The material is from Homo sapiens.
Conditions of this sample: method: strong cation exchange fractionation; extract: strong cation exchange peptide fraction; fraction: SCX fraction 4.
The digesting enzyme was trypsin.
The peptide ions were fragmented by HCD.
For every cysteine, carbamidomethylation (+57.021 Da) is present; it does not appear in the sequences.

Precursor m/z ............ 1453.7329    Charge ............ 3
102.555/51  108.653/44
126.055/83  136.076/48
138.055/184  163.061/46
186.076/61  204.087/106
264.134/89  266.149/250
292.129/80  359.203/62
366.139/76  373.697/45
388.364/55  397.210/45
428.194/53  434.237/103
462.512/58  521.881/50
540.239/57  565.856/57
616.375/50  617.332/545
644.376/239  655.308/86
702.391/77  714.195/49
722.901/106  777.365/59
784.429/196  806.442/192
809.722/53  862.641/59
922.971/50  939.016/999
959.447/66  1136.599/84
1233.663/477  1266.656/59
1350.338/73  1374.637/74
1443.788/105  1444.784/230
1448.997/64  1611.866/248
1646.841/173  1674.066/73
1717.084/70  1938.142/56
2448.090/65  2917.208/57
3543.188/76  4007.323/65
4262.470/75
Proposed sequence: QYATLDVYNPFETREPPPAYEPPAPAPLPPPSAPSLQPSR as its M+1 isotope
Confidence: tentative
Precursor neutral mass: 4358.177 Da (M+1 peak)
Annotated peaks:
- 359.203: y3
- 784.429: y7
- 1136.599: y11
- 1233.663: y12
- 617.332: y12++
- 1443.788: y14
- 1611.866: y16
- 806.442: y16++
- 939.016: y19++
- 292.129: b2
- 264.134: a2
- 266.149: internal PPA
- 434.237: internal PPAPA
- 655.308: internal PPPAYE
- 136.076: Imm-Y
- 1444.784: y14 13C